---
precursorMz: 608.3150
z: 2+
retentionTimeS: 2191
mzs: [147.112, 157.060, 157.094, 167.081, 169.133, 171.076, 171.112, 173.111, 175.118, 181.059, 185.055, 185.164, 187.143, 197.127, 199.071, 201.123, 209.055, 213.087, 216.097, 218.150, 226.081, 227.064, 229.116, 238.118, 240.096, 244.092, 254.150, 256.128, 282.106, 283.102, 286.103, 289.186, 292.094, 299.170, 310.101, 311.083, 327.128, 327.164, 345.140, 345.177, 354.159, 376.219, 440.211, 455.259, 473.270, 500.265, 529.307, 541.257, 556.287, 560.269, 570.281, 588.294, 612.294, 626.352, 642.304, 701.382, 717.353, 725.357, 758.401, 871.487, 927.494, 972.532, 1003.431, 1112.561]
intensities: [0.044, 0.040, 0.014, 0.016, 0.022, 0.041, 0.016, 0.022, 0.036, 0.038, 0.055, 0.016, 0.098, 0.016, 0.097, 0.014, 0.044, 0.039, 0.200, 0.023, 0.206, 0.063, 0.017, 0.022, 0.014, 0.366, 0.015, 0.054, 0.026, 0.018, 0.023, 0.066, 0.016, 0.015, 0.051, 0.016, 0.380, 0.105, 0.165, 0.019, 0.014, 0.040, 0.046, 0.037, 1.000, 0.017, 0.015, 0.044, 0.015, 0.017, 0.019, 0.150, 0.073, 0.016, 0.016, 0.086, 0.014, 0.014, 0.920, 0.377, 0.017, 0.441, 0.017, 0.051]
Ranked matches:
1) NETIGLDPSAAK: secure
Mods: none | Chemical formula: C51H86N14O20 | Calculated mass: 1214.6143 Da | Share of listed intensity explained: 82% | Organism: Arabidopsis thaliana | Termini: one end was not made by the enzyme | Order taken from the database: N1-E2
Matched peaks:
y1+ 147.112
int(IG) 171.112
y2-NH3+ 201.123
int(DP) 213.087
a2+ 216.097
y2+ 218.150
b2-H2O+ 226.081
b2-NH3+ 227.064
int(LD) 229.116
int(PSA-H2O) 238.118
b2+ 244.092
int(PSA) 256.128
y3+ 289.186
b3-H2O+ 327.128
int(PSAA) 327.164
b3+ 345.140
y4+ 376.219
b4-H2O+ 440.211
y5-H2O+ 455.259
y5+ 473.270
y6-H2O+ 570.281
y6+ 588.294
y7+ 701.382
y8+ 758.401
y9+ 871.487
y10+ 972.532

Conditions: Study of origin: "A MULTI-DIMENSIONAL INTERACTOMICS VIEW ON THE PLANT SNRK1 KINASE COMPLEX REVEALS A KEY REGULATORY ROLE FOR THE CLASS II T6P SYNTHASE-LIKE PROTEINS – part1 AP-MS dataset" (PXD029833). This sample is of Arabidopsis thaliana origin. Enzyme: trypsin.